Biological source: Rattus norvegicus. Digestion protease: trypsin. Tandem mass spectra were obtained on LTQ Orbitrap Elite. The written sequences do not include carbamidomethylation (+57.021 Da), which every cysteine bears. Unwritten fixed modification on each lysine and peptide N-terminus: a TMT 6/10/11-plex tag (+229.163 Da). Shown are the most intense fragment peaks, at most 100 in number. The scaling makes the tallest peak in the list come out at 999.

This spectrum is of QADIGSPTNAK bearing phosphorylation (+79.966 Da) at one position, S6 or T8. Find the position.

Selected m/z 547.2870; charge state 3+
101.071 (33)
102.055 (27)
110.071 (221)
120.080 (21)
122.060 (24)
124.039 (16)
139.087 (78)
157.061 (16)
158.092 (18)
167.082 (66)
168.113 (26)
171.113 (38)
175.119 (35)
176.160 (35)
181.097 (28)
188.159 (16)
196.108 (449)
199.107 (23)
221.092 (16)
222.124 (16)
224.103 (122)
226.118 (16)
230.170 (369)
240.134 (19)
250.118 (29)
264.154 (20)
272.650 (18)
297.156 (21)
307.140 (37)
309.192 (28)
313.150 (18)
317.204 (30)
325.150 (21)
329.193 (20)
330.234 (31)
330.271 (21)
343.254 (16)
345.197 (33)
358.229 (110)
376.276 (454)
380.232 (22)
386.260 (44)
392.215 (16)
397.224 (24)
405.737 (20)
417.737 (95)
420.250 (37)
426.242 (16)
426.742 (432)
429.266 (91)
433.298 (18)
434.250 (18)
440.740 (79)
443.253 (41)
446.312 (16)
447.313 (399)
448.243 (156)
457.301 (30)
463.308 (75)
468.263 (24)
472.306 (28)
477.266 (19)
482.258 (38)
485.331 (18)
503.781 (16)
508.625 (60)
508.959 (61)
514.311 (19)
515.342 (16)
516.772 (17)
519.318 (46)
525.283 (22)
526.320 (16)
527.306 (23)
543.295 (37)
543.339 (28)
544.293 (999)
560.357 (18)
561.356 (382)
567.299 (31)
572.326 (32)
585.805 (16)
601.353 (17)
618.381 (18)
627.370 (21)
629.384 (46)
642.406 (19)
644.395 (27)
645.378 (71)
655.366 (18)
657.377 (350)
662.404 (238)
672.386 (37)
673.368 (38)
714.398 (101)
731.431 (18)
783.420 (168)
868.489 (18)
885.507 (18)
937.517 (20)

Answer: S6 (QADIGS[Phospho]PTNAK). Supporting ion data: y5++ at 380.232 and y4 at 662.404. Fit: S6, not T8.

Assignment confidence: very strong, 99%
Peak assignments:
m/z 101.071: Q immonium
m/z 171.113: int. IG
m/z 181.097: int. PT-H2O
m/z 199.107: int. PT
m/z 230.170: cleaved tag
m/z 313.150: int. PTN
m/z 330.234: a1
m/z 358.229: b1
m/z 376.276: y1
m/z 380.232: y5++
m/z 429.266: b2
m/z 443.253: y7-H3PO4++
m/z 447.313: y2
m/z 544.293: b3
m/z 561.356: y3
m/z 629.384: a4
m/z 644.395: y4-H2O
m/z 645.378: y4-NH3
m/z 657.377: b4
m/z 662.404: y4
m/z 714.398: b5
m/z 783.420: b6-H3PO4
m/z 885.507: y7-H3PO4